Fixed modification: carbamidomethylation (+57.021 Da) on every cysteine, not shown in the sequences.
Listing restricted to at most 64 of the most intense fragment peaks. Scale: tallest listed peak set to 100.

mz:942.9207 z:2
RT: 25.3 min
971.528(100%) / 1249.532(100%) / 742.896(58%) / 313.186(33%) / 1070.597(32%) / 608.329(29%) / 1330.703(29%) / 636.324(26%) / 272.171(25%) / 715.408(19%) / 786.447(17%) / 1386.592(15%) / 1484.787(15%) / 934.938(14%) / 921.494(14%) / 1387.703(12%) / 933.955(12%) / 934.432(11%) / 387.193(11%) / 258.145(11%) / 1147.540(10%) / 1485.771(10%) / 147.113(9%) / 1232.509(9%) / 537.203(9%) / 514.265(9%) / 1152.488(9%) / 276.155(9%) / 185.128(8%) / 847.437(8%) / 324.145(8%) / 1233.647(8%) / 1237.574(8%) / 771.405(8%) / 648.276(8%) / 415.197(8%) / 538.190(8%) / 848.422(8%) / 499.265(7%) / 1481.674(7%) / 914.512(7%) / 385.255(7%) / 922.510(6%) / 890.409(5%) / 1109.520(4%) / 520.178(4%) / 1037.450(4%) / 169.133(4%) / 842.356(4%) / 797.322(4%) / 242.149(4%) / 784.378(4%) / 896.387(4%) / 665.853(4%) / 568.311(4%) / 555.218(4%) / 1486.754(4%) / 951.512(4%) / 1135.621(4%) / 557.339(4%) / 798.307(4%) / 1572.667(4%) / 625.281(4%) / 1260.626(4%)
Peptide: ALQWHPDNFQNEEEK
Estimated confidence: strong
PTMs: none; Formula: C83H117N23O28; Calculated mass: 1883.8438 Da; Share of listed intensity explained: 36%; Residues the ladder does not order: A1-L2, N8-F9, N11-E13
Fragment annotation:
147.113  y1
185.128  b2
258.145  y2-H2O
276.155  y2
313.186  b3
387.193  y3-H2O
499.265  b4
608.329  a5
636.324  b5
648.276  y5
842.356  y13-NH3 2+
1037.450  y8
1109.520  b9
1152.488  y9
1232.509  y10-NH3
1237.574  b10
1249.532  y10
1386.592  y11
1572.667  y12

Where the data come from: Sample from Homo sapiens. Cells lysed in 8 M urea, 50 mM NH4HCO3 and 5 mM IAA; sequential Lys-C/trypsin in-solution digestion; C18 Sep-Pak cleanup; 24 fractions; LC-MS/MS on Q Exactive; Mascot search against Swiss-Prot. Experimental condition: run type: fraction series; strain: Hep3B; material: cells; health: hepatocellular carcinoma; method: Q Exactive, data-dependent LC-MS/MS; fraction: fraction 1. The data were collected using HCD fragmentation.